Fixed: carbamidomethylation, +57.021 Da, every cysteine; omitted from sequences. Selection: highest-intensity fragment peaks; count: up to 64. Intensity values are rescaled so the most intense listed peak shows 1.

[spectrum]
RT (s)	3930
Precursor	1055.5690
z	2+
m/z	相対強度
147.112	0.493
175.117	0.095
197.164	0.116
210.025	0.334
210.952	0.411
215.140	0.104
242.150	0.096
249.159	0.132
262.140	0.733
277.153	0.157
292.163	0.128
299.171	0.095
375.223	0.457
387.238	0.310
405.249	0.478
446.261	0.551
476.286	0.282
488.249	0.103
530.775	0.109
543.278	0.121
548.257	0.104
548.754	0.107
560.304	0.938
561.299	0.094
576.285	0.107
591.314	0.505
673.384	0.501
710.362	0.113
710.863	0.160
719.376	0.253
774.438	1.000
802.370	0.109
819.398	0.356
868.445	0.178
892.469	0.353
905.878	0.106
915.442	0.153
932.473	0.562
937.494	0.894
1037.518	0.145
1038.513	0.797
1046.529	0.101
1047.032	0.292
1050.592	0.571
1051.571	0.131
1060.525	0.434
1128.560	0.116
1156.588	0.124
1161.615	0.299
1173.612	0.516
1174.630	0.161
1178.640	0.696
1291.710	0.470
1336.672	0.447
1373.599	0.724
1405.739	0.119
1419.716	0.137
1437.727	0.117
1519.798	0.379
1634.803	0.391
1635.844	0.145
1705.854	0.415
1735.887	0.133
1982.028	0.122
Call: KYIADNNIQLYTINAIDK (prob. 90%)
PTMs: none | Chemical formula: C95H152N24O30 | Mass error: +6.1 ppm | Bonds covered: 16 of 17 | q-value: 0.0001 | Neutral mass: 2109.123 Da | Order not shown by the fragments: none
Interpreted peaks:
  147.112 y1
  215.140 int. TI
  242.150 int. IQ
  249.159 int. YI-28
  262.140 y2
  277.153 int. YI
  292.163 b2
  299.171 int. INA
  375.223 y3
  387.238 b3-18
  405.249 b3
  446.261 y4
  476.286 b4
  530.775 b9(2+)
  543.278 y5-17
  560.304 y5
  591.314 b5
  673.384 y6
  710.362 b12-18(2+)
  710.863 b12-17(2+)
  719.376 b12(2+)
  774.438 y7
  802.370 b7-17
  819.398 b7
  868.445 b15(2+)
  915.442 b8-17
  932.473 b8
  937.494 y8
  1047.032 prec-17(2+)
  1050.592 y9
  1060.525 b9
  1156.588 b10-17
  1161.615 y10-17
  1173.612 b10
  1178.640 y10
  1291.710 y11
  1336.672 b11
  1419.716 b12-18
  1437.727 b12
  1519.798 y13
  1705.854 y15
  1735.887 b15
  1982.028 y17

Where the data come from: The study compares short-read, long-read and hybrid metagenomic assemblies for gene and protein prediction. For one human fecal sample from a healthy volunteer, metatranscriptomic and metaproteomic data were used to check the metagenome-based protein predictions. The single metaproteomic run is searched against the predicted protein databases. Proteins were cut into peptides with trypsin. Tandem mass spectra were obtained on Q Exactive HF.